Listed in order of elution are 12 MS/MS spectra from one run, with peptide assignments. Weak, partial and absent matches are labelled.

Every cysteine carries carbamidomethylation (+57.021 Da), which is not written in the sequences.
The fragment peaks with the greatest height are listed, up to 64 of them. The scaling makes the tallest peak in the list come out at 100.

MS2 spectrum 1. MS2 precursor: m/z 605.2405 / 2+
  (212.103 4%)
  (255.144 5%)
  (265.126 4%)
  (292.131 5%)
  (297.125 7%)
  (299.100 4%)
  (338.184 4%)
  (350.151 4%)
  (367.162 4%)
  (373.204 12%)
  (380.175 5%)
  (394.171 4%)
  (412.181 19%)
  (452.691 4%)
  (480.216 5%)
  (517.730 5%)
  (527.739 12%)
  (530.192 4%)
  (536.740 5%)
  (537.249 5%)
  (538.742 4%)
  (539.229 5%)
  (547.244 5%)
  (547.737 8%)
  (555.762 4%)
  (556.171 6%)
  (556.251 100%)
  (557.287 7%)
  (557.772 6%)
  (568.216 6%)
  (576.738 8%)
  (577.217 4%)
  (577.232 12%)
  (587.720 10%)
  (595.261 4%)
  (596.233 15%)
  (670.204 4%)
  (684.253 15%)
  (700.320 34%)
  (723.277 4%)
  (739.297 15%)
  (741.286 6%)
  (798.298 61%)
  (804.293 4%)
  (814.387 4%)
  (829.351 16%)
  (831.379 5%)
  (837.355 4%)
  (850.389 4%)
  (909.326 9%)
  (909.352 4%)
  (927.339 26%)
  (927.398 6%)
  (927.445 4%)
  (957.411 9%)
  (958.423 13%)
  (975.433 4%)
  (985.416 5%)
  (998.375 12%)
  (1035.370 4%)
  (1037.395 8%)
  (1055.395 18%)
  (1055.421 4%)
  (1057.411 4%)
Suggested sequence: none found

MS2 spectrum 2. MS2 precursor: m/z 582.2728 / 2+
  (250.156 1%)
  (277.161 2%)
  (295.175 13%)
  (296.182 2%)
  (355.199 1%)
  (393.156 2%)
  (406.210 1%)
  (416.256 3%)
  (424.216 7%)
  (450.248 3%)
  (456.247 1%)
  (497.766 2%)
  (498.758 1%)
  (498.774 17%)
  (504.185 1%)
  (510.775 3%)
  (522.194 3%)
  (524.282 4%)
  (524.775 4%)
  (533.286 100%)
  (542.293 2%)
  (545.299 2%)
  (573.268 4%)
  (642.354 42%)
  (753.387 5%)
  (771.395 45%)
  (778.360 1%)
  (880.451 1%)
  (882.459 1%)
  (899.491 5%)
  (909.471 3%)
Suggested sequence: unknown

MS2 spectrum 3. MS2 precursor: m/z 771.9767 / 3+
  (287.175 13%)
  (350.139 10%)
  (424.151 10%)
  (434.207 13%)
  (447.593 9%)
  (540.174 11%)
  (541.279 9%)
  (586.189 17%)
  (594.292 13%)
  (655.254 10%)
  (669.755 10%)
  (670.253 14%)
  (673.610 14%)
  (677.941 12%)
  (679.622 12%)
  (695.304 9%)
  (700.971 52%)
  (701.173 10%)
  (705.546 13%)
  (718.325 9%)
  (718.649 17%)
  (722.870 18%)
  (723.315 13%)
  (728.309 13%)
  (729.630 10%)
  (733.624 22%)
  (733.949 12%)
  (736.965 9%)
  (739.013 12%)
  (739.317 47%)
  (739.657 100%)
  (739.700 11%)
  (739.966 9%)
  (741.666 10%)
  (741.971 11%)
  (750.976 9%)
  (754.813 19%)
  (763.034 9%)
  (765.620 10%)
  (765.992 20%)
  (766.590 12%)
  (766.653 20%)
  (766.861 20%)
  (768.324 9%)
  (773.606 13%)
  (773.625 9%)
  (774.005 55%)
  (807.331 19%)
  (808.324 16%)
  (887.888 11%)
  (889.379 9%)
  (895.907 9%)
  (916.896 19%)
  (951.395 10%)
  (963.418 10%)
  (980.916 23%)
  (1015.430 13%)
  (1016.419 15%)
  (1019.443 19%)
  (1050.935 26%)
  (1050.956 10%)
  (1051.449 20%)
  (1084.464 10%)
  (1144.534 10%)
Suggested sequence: unassigned

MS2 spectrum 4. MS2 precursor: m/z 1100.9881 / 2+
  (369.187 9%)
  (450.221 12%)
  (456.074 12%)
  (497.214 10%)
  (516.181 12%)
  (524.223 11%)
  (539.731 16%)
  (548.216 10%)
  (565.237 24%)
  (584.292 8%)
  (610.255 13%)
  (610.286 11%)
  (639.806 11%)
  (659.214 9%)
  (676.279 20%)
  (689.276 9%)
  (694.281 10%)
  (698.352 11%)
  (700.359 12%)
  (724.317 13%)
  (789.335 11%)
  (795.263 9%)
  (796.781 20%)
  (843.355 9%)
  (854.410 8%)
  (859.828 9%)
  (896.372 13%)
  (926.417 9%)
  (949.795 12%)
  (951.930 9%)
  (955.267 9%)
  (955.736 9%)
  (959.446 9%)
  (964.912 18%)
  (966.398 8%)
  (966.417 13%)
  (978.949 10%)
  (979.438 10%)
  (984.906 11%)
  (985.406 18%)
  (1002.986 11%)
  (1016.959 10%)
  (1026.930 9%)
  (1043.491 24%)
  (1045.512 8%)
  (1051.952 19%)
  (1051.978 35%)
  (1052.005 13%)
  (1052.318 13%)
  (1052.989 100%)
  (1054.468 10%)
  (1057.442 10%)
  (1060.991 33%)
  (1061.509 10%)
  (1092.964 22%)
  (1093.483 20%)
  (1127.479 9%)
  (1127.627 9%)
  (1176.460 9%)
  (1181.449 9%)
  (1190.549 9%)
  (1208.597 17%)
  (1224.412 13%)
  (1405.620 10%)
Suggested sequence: VSSAQRS[+79.9663]PETIAAEEDTDSK
Confidence: 60%
Could also be: VS[+79.9663]SAQRSPETIAAEEDTDSK (confidence 15%); VSS[+79.9663]AQRSPETIAAEEDTDSK (confidence 10%); something unlisted (confidence 15%)
Peak identities, taking the likeliest candidate: y4 450.221 | y5-NH3 548.216 | y5 565.237 | y6-H2O 676.279 | y6 694.281 | b7-H3PO4 698.352 | b19-H3PO4++ 978.949 | parent-H3PO4++ 1052.005 | y13 1405.620

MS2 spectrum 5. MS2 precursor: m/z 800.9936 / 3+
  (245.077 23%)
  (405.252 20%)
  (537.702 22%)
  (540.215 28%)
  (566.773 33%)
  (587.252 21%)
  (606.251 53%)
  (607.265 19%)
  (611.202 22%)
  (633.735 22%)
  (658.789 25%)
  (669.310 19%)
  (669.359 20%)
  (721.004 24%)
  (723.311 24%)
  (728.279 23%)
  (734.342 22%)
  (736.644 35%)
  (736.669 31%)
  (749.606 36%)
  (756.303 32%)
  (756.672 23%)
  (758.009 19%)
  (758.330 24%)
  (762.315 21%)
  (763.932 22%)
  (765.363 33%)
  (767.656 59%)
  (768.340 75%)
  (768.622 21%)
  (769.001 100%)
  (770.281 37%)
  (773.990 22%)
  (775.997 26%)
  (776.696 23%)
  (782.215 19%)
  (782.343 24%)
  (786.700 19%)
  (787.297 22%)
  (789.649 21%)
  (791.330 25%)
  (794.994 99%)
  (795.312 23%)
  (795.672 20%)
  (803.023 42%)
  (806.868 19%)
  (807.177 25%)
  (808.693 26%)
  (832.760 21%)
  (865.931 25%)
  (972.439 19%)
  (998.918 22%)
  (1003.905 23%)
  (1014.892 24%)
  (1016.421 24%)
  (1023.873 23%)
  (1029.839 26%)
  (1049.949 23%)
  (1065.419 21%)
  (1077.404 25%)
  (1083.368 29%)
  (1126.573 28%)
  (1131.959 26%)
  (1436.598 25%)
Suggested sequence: not identified

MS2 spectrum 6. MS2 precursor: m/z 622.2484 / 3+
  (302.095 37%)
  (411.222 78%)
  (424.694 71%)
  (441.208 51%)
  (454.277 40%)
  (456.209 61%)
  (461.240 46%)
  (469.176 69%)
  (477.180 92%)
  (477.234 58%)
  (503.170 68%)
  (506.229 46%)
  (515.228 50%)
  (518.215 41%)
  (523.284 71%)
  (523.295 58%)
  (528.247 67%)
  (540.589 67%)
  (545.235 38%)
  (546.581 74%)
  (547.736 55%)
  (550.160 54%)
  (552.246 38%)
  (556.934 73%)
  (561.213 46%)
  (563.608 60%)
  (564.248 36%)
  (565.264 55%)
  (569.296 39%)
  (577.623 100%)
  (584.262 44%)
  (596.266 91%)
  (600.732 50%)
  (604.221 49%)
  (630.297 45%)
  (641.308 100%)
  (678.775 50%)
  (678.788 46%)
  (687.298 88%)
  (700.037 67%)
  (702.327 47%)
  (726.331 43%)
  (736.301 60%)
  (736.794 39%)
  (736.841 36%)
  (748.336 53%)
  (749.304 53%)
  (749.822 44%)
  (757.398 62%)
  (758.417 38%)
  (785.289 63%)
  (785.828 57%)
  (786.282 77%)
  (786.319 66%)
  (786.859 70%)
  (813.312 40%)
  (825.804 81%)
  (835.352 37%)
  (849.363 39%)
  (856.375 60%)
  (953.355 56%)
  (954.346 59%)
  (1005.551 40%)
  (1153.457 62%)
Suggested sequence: no confident match

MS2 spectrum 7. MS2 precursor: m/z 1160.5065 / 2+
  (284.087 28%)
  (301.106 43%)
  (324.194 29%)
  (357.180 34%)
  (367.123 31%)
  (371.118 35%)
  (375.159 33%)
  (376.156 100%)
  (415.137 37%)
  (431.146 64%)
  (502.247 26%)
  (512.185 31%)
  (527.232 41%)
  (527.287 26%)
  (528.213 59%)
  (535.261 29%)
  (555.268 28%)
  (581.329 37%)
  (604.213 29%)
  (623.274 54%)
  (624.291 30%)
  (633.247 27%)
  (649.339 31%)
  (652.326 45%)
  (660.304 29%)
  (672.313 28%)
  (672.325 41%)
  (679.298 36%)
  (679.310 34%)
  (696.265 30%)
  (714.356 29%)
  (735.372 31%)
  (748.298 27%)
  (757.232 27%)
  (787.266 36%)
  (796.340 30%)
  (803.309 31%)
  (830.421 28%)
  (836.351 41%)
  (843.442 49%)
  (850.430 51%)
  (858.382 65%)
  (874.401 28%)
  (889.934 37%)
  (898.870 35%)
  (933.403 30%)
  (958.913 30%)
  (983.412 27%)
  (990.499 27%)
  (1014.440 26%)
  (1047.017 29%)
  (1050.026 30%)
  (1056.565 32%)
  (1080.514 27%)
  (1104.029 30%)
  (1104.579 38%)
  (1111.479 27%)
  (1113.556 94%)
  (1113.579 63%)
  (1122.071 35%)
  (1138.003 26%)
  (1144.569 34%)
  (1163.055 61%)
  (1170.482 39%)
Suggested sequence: none found

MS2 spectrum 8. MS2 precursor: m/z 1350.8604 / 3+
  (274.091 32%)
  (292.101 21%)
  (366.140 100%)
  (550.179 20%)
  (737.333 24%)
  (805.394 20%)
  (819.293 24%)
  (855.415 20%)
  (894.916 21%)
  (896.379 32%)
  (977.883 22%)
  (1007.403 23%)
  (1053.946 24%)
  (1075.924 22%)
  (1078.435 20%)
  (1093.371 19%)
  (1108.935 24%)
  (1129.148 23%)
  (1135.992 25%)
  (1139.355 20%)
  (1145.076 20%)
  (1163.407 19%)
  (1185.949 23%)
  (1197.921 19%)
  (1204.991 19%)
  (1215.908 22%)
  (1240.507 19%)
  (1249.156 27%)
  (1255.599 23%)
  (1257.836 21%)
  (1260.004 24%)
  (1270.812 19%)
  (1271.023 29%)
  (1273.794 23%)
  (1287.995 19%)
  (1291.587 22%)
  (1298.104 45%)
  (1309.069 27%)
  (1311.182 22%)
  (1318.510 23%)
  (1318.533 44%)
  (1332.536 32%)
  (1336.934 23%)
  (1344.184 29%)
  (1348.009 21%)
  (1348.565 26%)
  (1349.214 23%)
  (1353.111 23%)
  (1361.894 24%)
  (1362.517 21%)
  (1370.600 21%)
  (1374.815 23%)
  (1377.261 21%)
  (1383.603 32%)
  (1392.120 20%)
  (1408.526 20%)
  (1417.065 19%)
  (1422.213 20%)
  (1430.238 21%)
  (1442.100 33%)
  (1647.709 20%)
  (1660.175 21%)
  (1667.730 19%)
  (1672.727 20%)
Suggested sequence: none found

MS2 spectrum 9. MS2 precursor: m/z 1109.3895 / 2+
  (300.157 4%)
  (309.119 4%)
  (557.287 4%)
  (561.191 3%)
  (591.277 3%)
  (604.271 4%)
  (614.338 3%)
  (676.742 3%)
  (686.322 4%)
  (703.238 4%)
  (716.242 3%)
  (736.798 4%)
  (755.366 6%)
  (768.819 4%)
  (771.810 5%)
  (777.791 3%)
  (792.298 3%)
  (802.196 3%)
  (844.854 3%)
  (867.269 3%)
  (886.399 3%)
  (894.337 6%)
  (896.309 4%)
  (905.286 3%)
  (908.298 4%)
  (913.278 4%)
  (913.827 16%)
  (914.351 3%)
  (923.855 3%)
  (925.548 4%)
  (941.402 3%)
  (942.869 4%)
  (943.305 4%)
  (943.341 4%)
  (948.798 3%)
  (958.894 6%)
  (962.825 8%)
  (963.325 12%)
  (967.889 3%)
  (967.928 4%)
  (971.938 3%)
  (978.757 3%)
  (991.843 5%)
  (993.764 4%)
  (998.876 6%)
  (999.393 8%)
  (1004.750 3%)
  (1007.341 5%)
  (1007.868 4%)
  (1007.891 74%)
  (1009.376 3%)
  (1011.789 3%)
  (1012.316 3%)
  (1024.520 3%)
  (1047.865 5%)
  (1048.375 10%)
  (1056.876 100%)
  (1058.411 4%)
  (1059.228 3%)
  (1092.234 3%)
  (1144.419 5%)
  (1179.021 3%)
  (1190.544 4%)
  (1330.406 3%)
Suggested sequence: unknown

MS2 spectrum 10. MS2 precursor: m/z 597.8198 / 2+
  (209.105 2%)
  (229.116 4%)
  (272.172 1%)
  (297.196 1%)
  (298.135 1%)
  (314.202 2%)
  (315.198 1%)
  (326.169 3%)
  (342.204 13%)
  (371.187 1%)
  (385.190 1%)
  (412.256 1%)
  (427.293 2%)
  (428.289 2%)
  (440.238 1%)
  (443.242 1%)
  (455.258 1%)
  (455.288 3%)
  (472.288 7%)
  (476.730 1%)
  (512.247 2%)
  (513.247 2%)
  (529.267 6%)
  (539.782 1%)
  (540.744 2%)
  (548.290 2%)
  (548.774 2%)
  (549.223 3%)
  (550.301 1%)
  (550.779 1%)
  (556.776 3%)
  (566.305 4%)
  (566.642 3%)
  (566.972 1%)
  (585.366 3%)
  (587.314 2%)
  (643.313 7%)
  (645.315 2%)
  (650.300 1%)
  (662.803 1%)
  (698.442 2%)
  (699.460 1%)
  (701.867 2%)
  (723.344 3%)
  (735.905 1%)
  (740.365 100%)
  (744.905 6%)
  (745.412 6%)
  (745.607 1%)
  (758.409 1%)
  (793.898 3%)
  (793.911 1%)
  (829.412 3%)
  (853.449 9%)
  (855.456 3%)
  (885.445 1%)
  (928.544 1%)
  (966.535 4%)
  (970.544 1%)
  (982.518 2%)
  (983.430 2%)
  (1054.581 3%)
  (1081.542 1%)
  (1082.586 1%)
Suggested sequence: IDIIPNPQER
Confidence: 95%
Peak identities: b2 229.116 | a3 314.202 | b3 342.204 | a4 427.293 | b4 455.288 | y4-NH3 512.247 | y4 529.267 | y5 643.313 | y6-NH3 723.344 | y6 740.365 | b7-H2O 745.412 | y7 853.449 | y8 966.535 | y9 1081.542

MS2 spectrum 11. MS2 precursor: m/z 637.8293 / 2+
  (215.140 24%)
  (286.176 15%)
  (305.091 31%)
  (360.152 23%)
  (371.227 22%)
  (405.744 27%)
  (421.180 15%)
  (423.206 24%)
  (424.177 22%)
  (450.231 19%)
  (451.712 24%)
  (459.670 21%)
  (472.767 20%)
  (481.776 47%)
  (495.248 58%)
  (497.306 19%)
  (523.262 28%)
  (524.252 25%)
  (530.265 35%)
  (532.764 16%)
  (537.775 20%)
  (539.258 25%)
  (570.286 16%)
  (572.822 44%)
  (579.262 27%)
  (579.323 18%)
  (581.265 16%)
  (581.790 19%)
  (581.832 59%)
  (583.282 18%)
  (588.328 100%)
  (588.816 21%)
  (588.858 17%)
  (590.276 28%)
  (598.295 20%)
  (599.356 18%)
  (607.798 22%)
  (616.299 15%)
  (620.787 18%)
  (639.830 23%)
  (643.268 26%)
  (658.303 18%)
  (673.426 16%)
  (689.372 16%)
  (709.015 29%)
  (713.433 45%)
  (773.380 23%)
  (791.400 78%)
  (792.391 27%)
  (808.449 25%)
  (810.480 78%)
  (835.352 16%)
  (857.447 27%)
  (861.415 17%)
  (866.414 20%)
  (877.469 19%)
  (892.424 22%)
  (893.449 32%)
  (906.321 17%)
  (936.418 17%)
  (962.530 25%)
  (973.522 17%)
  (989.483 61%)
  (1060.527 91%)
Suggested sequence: TLAPTWEELSK
Confidence: 65%
Could also be: something unlisted (confidence 35%)
Peak identities: b2 215.140 | b3 286.176 | y8++ 495.248 | internal PTWEE 643.268 | y6-H2O 773.380 | y6 791.400 | y7 892.424 | y8 989.483 | y9 1060.527

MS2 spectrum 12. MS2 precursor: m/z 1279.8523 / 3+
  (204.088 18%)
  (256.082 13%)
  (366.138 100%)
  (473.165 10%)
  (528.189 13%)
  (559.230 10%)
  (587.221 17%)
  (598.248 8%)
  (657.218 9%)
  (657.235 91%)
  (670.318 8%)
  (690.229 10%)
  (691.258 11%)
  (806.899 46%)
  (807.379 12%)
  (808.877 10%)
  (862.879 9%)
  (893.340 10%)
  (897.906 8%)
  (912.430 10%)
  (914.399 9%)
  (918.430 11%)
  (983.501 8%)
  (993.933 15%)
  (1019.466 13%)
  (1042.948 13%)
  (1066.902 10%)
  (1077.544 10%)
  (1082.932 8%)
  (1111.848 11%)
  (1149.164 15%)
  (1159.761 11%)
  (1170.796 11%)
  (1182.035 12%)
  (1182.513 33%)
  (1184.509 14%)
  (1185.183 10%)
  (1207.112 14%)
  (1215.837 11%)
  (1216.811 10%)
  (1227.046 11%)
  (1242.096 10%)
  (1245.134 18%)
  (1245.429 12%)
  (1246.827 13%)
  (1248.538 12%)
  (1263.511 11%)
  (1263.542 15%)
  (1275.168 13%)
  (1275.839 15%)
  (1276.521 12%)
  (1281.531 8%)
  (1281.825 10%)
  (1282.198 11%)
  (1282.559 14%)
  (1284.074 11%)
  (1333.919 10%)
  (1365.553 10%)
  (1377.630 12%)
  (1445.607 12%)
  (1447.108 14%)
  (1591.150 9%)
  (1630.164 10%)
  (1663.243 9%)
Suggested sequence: no confident match

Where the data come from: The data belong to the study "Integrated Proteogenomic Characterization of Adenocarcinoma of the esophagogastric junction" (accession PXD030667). Organism(s): Homo sapiens. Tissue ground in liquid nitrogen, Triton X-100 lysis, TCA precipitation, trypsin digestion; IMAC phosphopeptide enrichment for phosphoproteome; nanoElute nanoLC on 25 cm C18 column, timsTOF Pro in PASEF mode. The proteins underwent trypsin digestion.